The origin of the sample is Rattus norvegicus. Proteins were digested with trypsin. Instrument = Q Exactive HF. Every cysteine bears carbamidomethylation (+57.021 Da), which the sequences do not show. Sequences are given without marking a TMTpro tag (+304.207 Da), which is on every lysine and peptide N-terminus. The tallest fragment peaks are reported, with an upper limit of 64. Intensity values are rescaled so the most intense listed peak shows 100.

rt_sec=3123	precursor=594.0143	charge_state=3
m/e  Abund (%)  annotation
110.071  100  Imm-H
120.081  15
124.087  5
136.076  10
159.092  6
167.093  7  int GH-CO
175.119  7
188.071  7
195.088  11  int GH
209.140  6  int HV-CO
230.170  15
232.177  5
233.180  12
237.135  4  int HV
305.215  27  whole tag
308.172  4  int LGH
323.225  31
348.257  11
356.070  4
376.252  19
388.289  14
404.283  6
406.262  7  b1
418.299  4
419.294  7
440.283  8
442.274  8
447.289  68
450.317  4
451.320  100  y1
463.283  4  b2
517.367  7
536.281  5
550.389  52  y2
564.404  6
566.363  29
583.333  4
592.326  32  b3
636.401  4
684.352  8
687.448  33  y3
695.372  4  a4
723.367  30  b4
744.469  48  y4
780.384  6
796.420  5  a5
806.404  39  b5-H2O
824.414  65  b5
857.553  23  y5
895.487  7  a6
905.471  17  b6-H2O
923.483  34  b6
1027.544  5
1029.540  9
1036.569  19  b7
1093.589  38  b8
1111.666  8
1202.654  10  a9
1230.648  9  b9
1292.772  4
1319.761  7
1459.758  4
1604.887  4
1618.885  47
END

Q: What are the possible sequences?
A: TGEMTVLGHVK 99%